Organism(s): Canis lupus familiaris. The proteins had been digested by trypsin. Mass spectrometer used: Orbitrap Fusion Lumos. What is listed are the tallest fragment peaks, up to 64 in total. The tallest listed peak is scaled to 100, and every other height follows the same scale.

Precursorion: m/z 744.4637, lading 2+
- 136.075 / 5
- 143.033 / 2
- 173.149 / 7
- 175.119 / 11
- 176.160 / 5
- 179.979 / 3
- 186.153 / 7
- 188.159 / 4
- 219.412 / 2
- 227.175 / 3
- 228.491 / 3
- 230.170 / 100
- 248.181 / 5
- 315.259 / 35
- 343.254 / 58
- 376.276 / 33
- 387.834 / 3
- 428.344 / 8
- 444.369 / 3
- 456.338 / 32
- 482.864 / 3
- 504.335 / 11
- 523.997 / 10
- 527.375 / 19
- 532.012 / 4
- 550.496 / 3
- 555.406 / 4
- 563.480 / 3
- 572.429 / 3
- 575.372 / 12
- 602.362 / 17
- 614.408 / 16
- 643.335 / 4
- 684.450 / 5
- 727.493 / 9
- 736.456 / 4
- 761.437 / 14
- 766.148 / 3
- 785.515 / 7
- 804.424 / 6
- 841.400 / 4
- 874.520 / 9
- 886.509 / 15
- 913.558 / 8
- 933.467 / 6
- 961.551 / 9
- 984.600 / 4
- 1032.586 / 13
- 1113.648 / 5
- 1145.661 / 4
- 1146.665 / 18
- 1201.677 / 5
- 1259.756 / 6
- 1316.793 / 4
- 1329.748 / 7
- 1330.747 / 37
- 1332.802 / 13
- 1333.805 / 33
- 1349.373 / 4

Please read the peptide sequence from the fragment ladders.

Precursor at m/z 744.4637 and 2+, hence neutral mass 1486.913 Da.

The y series is read from the C-terminus and starts from water plus a proton (19.018):
y1 376.276: +357.258 = K(+229.16)
y2 504.335: +128.059 = Q
y3 575.372: +71.037 = A
y? 761.437: +186.065 = possibly W, or A + D, or E + G (order not shown)
y? 874.520: +113.083 = L/I
y? 961.551: +87.031 = S
y? 1032.586: +71.035 = A
Going from the last y ion to the whole peptide (MH+): 455.33 = maybe L/I + L/I, after taking off the terminal +229.16

Here is the b series, read from the N-terminus and starting from a proton (1.007):
b1 343.254: +342.247 = L/I with the terminal +229.16
b2 456.338: +113.084 = L/I
b3 527.375: +71.037 = A
b4 614.408: +87.033 = S
b5 727.493: +113.085 = L/I
b? 913.558: +186.065 = possibly W, or A + D, or E + G (order not shown)
b? 984.600: +71.042 = A
Between the last b ion and the whole peptide (MH+ - H2O): 485.31 = possibly K(+229.16) + Q (order not shown)

What the steps support is (+229.16)-LLASL[186.065 Da]AQK(+229.16); they leave the rest open. L is written for L/I.

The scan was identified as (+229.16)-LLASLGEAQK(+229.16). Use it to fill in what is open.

- GE: calculated 186.064, observed 186.065
The peptide's calculated mass is 1486.912 Da.

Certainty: 0.99
Fragment matches: [(230.170, "tag ion"), (343.254, "b1"), (315.259, "a1"), (376.276, "y1"), (456.338, "b2"), (527.375, "b3"), (614.408, "b4"), (761.437, "y5"), (1032.586, "y8"), (575.372, "y3"), (504.335, "y2"), (874.520, "y6"), (961.551, "y7"), (727.493, "b5"), (428.344, "a2"), (913.558, "b7"), (984.600, "b8")]